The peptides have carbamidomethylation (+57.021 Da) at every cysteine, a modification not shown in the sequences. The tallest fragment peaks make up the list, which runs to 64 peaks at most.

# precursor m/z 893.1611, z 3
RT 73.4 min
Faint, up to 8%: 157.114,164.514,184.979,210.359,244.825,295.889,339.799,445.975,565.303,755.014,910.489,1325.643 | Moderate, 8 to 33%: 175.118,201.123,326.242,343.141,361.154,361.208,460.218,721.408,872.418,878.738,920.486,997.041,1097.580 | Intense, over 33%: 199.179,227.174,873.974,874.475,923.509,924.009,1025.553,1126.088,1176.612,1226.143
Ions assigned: 175.118 = y1 +R; 565.303 = y5; 721.408 = y6 +R; 361.208 = y6(2+); 873.974 = y16(2+); 923.509 = y17(2+) +V; 997.041 = y18(2+) +F; 1025.553 = y19(2+) +G; 1097.580 = y21(2+) +GS; 1126.088 = y22(2+) +G; 1176.612 = y23(2+) +T; 1226.143 = y24(2+) +V; 227.174 = b2 +IL; 326.242 = b3 +V; 199.179 = a2; 201.123 = internal-VT; 874.475 = y16(2+) iso1; 924.009 = y17(2+) iso1
Sequence: ILVTGGSGFVGANLVTELLDRGYAVR
Probability correct: 0.90
Alternatives: n/a
Mods: none
Formula: C120H197N33O36
Monoisotopic mass: 2676.4599 Da
Matched intensity: 84%
Backbone bonds with an ion: 11 of 25
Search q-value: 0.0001
From protein: 3-beta hydroxysteroid dehydrogenase/isomerase family protein (MSMEG_5228, A0R2T6)
Residues: 11-36
Species: Mycolicibacterium smegmatis
Measured neutral mass: 2676.461 Da
Order not fixed by the main ion series: G6-S7, G11-D20, G22-V25

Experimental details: Sample origin: Mycolicibacterium smegmatis. Sample details: material: cells; genotype: ApeB-FLAG; treatment: anhydrotetracycline induction; dose: 10 ng/mL anhydrotetracycline; time: stationary phase (24 h); medium: Middlebrook 7H9 with 0.2% glycerol and 0.05% Tween 80; extract: anti-FLAG immunoprecipitation eluate. Enzyme used for proteolysis: trypsin. Instrument = Orbitrap Fusion Lumos; fragmentation = HCD.